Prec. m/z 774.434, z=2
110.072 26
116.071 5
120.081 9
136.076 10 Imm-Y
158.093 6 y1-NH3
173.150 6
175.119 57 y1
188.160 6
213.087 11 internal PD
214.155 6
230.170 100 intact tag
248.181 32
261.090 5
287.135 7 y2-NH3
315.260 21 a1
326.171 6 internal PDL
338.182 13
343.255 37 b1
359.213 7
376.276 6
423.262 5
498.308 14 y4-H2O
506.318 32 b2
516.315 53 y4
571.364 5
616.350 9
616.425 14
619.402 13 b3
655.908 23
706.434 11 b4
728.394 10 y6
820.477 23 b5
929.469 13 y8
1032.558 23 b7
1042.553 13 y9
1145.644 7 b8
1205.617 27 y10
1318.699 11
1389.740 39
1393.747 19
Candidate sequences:
* [TMT6plex]-LYISNPDLVER [confident, 99%]
Elemental formula: C67[13C]4H115N16[15N]O21 | Calculated mass: 1546.8558 Da | Matched intensity: 67% | Bonds covered: 8 of 10 | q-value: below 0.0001 | Stretches of unproven order: P6-D7, V9-E10

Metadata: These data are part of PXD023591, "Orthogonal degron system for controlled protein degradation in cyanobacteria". The sample comes from Synechococcus elongatus PCC 7942 = FACHB-805. The study installs and optimizes an orthogonal degron system for inducible, controlled protein degradation in the cyanobacterium Synechococcus elongatus PCC 7942. Proteome-wide effects were assessed by TMT-labelled quantitative proteomics comparing uninduced cultures with cultures induced for 2 h and 4 h, three replicates each, all multiplexed in one run. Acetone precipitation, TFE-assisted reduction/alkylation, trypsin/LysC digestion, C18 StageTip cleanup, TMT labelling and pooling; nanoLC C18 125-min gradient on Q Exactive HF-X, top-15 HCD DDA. Conditions of this sample: strain: PCC 7942; method: TMT labelling, nanoLC-MS/MS Q Exactive HF-X, HCD DDA; mixed conditions: uninduced, 2 h induced, 4 h induced degron system (3 replicates each). Peptides were produced with trypsin as the protease.